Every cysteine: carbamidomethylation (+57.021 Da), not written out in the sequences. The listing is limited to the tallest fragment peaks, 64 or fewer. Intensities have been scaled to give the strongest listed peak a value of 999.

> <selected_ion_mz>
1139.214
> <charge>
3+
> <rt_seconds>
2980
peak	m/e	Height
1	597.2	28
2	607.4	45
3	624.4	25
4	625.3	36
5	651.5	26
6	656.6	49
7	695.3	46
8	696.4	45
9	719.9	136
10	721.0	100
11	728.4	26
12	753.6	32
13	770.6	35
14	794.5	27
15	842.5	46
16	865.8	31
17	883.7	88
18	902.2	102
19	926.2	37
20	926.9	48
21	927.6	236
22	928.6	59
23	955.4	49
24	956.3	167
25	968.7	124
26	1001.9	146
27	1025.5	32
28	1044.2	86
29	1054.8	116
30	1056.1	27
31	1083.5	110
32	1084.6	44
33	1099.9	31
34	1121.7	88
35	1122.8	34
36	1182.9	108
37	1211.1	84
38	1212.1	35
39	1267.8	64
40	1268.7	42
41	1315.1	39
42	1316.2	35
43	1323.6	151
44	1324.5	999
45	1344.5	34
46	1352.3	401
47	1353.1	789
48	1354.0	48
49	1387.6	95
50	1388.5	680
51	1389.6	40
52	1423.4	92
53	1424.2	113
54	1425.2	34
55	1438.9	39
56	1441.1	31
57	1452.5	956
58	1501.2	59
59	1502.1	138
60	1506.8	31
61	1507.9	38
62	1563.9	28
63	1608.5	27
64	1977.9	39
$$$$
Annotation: b8-H2O (624.4) | b8-NH3 (625.3) | b9-H2O (695.3) | y16^2+ (719.9) | y9 (842.5) | y30^3+ (902.2) | y20^2+ (926.9) | y21^2+ (955.4) | y36^3+ (1044.2) | y23^2+ (1054.8) | y24^2+ (1083.5) | y27^2+ (1211.1) | y29^2+ (1323.6) | y30^2+ (1352.3) | y31^2+ or b17-H2O (1387.6) | y32^2+ (1423.4) | y34^2+ (1501.2) | b18 (1506.8) | b23 (1977.9)
Assignment: GNDGAVGAAGP[Oxidation]P[Oxidation]GPTGPTGPP[Oxidation]GFP[Oxidation]GAVGAKGEAGPQGAR
Estimated confidence: 20%
Other possibilities: GNDGAVGAAGPP[Oxidation]GP[Oxidation]TGPTGPP[Oxidation]GFP[Oxidation]GAVGAKGEAGPQGAR (10%)

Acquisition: Source species: Mus musculus. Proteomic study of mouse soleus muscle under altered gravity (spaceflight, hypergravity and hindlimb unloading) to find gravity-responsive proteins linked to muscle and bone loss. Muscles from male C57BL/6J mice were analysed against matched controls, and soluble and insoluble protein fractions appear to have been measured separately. Sample details: strain: C57BL/6J; material: soleus muscle; treatment: hypergravity. The enzyme used for digestion was trypsin. Acquired on LTQ Orbitrap Elite. Fragment masses are of low resolution, good to about 0.5 m/z.